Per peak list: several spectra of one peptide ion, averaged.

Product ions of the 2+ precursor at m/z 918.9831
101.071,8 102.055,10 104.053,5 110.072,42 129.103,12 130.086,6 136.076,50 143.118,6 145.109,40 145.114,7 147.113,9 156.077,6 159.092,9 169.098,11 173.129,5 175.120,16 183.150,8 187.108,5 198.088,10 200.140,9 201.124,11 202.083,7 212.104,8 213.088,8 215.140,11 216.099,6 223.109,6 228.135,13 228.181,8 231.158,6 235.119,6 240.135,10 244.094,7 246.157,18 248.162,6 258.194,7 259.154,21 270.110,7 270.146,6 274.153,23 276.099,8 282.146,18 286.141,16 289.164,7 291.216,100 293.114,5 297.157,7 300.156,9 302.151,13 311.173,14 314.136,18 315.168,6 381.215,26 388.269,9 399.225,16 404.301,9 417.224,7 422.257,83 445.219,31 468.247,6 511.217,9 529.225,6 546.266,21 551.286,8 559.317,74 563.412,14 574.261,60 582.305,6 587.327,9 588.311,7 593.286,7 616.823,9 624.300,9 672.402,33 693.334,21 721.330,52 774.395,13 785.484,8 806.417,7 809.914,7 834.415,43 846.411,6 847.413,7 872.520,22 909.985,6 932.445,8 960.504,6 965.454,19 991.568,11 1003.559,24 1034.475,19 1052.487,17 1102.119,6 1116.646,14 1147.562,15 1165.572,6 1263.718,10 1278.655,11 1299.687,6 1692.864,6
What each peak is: 291.216 = y1 +K[iTRAQ4plex], 422.257 = y2 +M, 559.317 = y3 +H, 672.402 = y4 +L, 785.484 = y5 +I, 872.520 = y6 +S, 1003.559 = y7 +M, 1116.646 = y8 +L, 1263.718 = y9 +F, 274.153 = b1 +[iTRAQ4plex]-E, 445.219 = b3 +GN, 574.261 = b4 +E, 721.330 = b5 +F, 834.415 = b6 +L, 965.454 = b7 +M, 1052.487 = b8 +S, 1165.572 = b9 +I, 1278.655 = b10 +L, 1034.475 = b8-H2O, 1147.562 = b9-H2O, 246.157 = a1, 417.224 = a3, 546.266 = a4, 693.334 = a5, 806.417 = a6, 909.985 = parent-H2O 2+, 173.129 = int. SI-CO, 201.124 = int. SI, 216.099 = int. NE-CO, 244.094 = int. NE, 102.055 = imm. E, 104.053 = imm. M, 110.072 = imm. H, 145.109 = intact tag
Candidates:
1. [iTRAQ4plex]-EGNEFLMSILHMK[iTRAQ4plex], very high
Mods: an iTRAQ 4-plex tag on the N-terminus and an iTRAQ 4-plex tag on K13
Formula: C76[13C]6H133N19[15N]2O22S2
Source protein: High molecular weight rhoptry protein 2 (RhopH2, C0H571)
Protein positions: 90-102
Organism: Plasmodium falciparum
Order not shown by the fragments: G2-N3

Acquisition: Material from Plasmodium falciparum was analysed. The spectra were recorded with HCD fragmentation.